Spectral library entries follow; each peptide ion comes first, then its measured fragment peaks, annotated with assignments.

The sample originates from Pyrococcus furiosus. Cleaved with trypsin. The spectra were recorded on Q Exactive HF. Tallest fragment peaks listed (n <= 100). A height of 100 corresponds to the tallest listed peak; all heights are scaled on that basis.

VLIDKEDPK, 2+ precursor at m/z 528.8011
129.10  34 y1-H2O
130.09  6 y1-NH3
147.11  21 y1
175.12  8
185.16  32 a2
206.62  54
213.16  21 b2
226.16  16 y2-H2O
228.20  38
244.16  100 y2
325.40  4
345.24  4
346.22  9
373.17  5 internal DKE
385.27  14
394.35  4
488.20  15 internal DKED
601.28  23
616.33  4 y5
714.37  5
731.36  5 y6
813.43  15 b7
844.43  10 y7
914.70  4
Probability: 99%

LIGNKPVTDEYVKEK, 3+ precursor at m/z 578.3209
110.07  6
121.60  4
125.25  3
129.10  100 y1-H2O
130.10  7
136.08  5 Imm-Y
147.11  3 y1
169.13  4
175.02  3
191.67  3
199.18  78 a2
206.75  64
226.12  33
227.18  7 b2
231.44  3
243.15  4
256.80  3
258.15  7 y2-H2O
265.13  8
276.16  7 y2
282.16  6
283.14  17
285.15  4 internal IGN
404.25  14 y3
503.32  5 y4
604.32  7 y10(2+)
666.38  3 y5
667.40  3
668.37  6 y11(2+)
753.90  4 y13(2+)
1011.48  7 y8
1195.33  4
1207.62  29 y10
Probability: 99%